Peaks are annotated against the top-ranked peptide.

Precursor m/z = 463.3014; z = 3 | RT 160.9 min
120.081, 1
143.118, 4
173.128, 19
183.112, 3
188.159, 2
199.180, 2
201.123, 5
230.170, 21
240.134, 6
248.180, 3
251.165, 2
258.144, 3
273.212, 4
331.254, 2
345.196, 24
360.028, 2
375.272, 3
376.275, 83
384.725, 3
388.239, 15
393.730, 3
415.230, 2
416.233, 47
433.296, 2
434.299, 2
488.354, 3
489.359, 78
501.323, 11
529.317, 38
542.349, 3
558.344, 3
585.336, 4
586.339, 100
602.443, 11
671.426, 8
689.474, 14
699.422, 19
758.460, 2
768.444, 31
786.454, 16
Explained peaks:
173.128 IS-CO internal
183.112 IS-H2O internal
201.123 IS internal
230.170 cleaved tag
240.134 GIS-H2O internal
258.144 GIS internal
345.196 b1
376.275 y1
388.239 a2
416.233 b2
489.359 y2
501.323 a3
529.317 b3
558.344 a4
586.339 b4
602.443 y3
671.426 a5
689.474 y4
699.422 b5
758.460 a6
768.444 b6-H2O
786.454 b6
Match: (tmt)-DAIGISLLK(tmt) (prob. 99%)
Mass error: -2.0 ppm | Residues the ladder does not order: none

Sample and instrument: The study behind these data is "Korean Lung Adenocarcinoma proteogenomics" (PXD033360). The sample material stems from Homo sapiens. Experimental condition: material: lung tissue; clinical group: never-smoker lung adenocarcinoma without EGFR or ALK alteration; extract: tryptic peptides, high-pH reversed-phase fraction, global proteome; fraction: 19. Protein cleavage by trypsin. Spectra were recorded on Q Exactive using HCD fragmentation.